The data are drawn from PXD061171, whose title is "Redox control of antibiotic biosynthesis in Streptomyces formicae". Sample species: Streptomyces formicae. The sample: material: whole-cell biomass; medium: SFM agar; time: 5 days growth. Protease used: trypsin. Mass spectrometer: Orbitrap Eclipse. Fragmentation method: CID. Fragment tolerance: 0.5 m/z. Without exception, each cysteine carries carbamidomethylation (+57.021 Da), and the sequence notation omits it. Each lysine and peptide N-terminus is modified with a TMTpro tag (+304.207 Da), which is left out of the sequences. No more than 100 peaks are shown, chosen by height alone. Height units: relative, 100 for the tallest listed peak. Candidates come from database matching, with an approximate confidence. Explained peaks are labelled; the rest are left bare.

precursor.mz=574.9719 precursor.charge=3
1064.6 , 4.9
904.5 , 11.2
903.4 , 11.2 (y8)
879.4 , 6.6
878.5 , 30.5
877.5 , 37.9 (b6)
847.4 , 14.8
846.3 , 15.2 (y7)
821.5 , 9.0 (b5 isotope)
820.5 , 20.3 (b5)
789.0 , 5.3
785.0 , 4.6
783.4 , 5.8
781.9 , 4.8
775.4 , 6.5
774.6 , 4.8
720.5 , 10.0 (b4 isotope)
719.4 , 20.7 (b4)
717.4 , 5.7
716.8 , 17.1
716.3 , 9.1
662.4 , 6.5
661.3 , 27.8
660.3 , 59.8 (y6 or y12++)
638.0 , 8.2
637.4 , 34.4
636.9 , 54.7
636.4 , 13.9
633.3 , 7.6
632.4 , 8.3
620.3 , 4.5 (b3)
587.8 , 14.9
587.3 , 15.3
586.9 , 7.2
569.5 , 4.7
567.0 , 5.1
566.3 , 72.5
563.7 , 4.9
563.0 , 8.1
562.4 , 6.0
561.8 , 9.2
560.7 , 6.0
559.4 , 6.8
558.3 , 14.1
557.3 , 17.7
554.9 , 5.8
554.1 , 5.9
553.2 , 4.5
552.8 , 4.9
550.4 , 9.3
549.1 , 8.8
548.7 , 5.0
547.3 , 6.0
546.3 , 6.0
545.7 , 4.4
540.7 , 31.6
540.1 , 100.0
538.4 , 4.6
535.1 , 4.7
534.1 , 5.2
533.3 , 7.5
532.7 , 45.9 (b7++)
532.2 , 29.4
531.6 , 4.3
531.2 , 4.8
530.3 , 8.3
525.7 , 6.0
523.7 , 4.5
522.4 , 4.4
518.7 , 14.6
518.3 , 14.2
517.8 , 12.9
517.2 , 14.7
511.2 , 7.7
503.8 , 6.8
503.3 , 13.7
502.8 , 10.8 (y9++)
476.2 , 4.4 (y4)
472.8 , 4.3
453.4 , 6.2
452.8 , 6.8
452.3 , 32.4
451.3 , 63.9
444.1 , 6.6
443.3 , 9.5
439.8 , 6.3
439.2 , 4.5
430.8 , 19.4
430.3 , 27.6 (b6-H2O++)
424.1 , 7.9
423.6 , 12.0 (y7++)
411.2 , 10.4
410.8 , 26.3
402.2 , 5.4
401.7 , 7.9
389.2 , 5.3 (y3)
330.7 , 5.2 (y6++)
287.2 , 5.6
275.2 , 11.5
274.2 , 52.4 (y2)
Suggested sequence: VTDVTGWSPSDVR
ID confidence: near certain, 99%
Calculated mass: 1721.8909 Da
Mass error: +1.7 ppm
Matched intensity: 25%
Observed mass: 1721.894 Da
Order not fixed by the main ion series: V1-D3, S8-P9, V12-R13